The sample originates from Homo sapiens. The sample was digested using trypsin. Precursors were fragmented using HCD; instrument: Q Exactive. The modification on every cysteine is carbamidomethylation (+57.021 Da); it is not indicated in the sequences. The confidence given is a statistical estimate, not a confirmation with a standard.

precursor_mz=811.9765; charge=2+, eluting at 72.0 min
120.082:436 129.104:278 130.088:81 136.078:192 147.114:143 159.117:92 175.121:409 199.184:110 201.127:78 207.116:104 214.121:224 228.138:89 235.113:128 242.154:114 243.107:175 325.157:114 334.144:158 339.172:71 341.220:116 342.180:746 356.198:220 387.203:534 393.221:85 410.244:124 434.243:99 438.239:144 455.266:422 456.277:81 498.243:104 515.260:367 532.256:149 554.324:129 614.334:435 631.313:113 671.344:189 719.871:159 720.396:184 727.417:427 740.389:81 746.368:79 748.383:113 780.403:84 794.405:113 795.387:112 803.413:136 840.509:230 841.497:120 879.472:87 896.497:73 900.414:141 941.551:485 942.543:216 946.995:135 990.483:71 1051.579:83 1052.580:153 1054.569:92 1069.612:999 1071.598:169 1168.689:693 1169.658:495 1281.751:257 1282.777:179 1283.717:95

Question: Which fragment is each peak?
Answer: y(9) at 1069.612 | b(3) at 342.180 | y(10) at 1168.689 | y(3) at 387.203 | y(8) at 941.551 | y(5) at 614.334 | y(6) at 727.417 | b(4) at 455.266 | y(1) at 175.121 | y(4) at 515.260 | y(11) at 1281.751 | y(7) at 840.509 | b(2) at 214.121 | int. NQL at 356.198 | y(9)-NH3 at 1052.580 | b(4)-NH3 at 438.239 | int. QLV at 341.220 | int. QL at 242.154 | b(3)-NH3 at 325.157 | y(4)-NH3 at 498.243 | int. VQ at 228.138

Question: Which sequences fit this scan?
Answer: VNQLVQTLIVQPDR
Probability correct: 0.99

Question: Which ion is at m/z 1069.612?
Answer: The peak at m/z 1069.612 belongs to y(9), i.e. the last 9 residues (QTLIVQPDR), charge 1+.

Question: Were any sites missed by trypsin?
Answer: None were missed.